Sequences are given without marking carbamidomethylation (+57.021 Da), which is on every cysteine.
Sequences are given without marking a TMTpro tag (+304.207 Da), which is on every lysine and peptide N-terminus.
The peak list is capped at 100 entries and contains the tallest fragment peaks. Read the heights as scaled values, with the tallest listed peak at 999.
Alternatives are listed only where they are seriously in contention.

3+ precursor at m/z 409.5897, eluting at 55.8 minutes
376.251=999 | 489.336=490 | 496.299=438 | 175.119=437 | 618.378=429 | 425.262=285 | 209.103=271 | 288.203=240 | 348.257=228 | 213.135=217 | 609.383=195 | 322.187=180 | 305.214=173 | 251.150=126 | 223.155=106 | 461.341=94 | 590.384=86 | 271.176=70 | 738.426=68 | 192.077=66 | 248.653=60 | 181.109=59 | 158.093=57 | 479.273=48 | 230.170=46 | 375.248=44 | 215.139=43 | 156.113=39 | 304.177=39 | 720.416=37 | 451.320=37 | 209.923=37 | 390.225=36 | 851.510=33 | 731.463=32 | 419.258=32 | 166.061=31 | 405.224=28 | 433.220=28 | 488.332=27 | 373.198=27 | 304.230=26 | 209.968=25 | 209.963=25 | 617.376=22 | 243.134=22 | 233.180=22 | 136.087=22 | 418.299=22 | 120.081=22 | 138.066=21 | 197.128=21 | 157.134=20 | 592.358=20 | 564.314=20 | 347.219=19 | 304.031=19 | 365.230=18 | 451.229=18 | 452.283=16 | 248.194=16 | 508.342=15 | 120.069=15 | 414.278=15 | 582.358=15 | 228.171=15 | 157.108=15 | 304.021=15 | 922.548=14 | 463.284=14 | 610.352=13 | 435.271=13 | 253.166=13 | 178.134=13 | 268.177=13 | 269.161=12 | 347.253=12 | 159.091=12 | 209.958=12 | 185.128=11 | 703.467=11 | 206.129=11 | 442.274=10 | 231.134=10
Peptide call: ALELAHLR
Assignment confidence: very strong, 99%
Chemical formula: C49[13C]7H96N14[15N]2O14 | Calculated monoisotopic mass: 1225.7467 Da | Precursor mass error: +0.4 ppm | Precursor neutral mass: 1225.747 Da
Ion assignments: 157.108 is y1-H2O, 157.134 is internal-LA-CO, 158.093 is y1-NH3, 175.119 is y1, 181.109 is internal-AH-CO, 185.128 is internal-LA, 209.103 is internal-AH, 213.135 is y3²⁺, 215.139 is internal-LE-CO, 223.155 is internal-HL-CO, 243.134 is internal-LE, 248.653 is y4²⁺, 251.150 is internal-HL, 271.176 is y2-NH3, 288.203 is y2, 305.214 is cleaved tag, 322.187 is internal-LAH, 348.257 is a1, 376.251 is b1, 425.262 is y3, 435.271 is internal-LAHL, 451.229 is internal-ELAH, 461.341 is a2, 479.273 is y4-NH3, 489.336 is b2, 496.299 is y4, 590.384 is a3, 592.358 is y5-NH3, 609.383 is y5, 618.378 is b3, 703.467 is a4, 720.416 is y6-H2O, 731.463 is b4, 738.426 is y6, 851.510 is y7

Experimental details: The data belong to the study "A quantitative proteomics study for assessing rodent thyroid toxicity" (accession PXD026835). Sample organism: Rattus norvegicus. Recorded for this sample: strain: Wistar (RjHan:WI), male; material: liver; fraction: 1. Protease for the digest: trypsin. Note that the data were acquired on Q Exactive HF with HCD fragmentation.